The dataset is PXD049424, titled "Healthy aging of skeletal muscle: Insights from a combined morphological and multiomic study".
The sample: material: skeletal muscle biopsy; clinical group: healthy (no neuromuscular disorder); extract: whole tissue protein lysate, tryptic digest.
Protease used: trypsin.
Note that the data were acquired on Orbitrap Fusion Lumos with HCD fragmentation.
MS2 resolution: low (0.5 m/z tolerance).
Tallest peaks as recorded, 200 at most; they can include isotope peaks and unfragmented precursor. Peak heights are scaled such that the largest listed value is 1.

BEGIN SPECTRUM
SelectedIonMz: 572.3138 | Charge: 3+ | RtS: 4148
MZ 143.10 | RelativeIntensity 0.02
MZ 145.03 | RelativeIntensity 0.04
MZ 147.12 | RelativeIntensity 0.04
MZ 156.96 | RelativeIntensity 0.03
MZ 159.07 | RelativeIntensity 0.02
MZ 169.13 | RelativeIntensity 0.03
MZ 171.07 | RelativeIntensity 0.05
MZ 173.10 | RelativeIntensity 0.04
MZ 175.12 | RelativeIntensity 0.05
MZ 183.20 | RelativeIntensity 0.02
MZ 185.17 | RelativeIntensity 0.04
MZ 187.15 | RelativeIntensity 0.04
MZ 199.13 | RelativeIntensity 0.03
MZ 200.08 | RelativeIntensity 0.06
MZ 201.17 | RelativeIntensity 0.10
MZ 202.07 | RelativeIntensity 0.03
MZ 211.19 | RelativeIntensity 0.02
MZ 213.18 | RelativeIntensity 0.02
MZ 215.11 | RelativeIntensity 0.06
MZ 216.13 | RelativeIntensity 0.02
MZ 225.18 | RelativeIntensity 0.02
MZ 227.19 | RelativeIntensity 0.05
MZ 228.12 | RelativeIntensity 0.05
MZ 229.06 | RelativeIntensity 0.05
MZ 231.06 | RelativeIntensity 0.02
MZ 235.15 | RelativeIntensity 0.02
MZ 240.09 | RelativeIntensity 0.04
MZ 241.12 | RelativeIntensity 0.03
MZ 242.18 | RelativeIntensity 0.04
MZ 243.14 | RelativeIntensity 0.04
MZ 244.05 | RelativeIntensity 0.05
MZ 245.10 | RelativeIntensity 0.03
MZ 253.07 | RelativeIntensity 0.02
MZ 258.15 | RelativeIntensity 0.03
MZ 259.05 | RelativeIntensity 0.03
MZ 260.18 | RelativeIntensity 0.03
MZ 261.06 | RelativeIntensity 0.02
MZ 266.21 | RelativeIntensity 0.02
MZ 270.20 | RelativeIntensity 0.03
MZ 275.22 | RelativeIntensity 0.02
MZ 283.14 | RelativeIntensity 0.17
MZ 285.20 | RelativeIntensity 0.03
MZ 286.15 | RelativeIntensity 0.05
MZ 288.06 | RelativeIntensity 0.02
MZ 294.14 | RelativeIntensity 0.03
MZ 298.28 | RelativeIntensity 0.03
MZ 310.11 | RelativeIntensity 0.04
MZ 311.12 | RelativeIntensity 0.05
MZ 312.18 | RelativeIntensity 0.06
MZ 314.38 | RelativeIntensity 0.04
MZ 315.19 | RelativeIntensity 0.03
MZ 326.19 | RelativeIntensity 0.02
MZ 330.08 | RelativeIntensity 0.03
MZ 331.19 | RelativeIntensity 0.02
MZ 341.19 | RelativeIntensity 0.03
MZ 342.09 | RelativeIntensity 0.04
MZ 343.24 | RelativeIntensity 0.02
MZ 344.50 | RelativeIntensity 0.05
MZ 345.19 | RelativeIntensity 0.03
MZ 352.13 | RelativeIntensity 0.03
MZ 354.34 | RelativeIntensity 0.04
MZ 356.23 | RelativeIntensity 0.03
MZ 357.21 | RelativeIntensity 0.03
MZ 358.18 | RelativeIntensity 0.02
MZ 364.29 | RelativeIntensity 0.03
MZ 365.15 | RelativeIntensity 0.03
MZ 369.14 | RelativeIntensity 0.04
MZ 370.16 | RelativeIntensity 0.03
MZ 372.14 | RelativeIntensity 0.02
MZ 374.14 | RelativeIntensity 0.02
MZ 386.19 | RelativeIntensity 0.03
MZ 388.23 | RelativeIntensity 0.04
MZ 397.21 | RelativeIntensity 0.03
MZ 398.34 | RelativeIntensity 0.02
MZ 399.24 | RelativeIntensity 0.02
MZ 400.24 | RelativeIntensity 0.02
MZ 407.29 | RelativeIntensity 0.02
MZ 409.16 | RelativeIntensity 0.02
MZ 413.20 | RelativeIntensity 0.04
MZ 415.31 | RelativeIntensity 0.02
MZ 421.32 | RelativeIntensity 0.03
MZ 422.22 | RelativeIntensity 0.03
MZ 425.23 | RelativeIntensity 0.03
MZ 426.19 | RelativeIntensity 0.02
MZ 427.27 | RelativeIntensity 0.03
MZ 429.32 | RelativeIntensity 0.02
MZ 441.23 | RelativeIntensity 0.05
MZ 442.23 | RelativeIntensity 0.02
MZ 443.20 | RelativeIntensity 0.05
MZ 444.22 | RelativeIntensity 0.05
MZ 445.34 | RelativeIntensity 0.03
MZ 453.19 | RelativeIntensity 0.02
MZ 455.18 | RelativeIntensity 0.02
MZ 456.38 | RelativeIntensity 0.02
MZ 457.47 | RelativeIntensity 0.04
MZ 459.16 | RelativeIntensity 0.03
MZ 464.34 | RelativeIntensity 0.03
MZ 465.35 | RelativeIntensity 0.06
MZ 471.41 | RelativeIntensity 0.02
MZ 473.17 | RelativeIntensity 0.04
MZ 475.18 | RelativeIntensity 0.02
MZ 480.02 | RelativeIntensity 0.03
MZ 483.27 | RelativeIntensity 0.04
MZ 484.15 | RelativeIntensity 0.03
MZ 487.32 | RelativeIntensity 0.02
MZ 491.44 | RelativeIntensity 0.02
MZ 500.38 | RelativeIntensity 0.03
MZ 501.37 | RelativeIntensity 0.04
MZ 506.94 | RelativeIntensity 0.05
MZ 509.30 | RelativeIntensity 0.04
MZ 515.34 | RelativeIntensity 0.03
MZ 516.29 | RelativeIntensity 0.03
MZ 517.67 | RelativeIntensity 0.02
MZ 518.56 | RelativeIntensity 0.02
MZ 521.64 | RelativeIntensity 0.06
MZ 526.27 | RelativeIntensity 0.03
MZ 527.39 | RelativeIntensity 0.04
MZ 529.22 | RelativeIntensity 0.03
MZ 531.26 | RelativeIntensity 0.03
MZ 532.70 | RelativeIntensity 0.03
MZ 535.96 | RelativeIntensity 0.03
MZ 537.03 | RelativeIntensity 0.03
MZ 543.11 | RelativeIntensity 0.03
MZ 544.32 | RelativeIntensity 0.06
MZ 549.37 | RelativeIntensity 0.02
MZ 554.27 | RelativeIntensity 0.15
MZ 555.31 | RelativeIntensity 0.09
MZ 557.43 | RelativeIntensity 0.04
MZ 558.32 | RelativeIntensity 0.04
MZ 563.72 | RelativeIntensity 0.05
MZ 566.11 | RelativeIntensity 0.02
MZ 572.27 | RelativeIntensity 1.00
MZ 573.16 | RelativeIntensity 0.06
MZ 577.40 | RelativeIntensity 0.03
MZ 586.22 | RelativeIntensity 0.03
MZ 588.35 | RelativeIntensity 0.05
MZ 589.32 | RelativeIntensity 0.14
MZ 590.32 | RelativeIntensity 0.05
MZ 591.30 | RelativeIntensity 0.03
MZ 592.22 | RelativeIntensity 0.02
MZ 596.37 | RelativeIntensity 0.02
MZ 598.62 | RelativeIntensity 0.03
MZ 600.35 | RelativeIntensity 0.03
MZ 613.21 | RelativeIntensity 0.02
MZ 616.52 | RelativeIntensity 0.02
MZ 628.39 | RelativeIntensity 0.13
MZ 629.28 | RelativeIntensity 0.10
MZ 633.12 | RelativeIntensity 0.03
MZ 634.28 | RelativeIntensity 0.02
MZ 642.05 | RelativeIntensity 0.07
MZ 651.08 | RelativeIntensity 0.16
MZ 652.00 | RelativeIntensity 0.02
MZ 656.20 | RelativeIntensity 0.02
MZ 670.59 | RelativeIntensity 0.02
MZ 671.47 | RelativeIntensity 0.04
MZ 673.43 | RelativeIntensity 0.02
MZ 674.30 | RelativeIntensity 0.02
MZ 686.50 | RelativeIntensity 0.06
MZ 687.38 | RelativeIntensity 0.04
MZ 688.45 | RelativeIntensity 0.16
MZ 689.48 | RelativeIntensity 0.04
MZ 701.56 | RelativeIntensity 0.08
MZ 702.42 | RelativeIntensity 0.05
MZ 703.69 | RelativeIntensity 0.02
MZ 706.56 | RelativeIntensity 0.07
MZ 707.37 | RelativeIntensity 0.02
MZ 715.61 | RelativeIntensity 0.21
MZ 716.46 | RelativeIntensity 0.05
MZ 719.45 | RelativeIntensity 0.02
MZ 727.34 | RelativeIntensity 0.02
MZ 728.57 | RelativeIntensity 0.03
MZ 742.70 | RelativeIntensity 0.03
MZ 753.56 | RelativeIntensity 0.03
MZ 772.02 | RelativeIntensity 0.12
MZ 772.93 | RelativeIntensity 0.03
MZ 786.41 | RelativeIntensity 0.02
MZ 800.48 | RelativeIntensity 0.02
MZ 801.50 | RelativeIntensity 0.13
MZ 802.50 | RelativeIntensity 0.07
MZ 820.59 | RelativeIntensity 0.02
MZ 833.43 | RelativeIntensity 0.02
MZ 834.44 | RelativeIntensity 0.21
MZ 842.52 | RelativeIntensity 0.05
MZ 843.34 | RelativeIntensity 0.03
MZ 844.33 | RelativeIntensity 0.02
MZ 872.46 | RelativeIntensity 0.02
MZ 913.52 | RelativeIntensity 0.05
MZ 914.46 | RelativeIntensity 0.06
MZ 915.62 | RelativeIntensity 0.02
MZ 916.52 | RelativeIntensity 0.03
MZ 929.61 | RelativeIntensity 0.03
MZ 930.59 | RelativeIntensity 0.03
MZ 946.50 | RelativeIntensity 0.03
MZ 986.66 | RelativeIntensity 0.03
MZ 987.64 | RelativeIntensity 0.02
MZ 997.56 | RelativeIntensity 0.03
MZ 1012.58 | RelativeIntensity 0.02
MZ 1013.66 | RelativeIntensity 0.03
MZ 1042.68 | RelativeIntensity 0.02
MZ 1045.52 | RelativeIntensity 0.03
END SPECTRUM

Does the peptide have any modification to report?
No, none to report.

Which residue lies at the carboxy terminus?
It is lysine (K).

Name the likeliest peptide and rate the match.
GDLEEELKIVTNNLK (0.99)

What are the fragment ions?
* 147.12 = y1
* 173.10 = b2
* 286.15 = b3
* 374.14 = y3
* 544.32 = b5
* 589.32 = y5
* 590.32 = y5 M+1
* 651.08 = y11^2
* 688.45 = y6
* 689.48 = y6 M+1
* 715.61 = y12^2
* 772.02 = y13^2
* 786.41 = b7
* 801.50 = y7
* 802.50 = y7 M+1
* 914.46 = b8
* 915.62 = b8 M+1
* 929.61 = y8
* 1042.68 = y9

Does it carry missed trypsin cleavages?
Total missed: 1 (after K8).

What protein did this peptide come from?
Tropomyosin beta chain (TPM2, P07951), residues 191 to 205.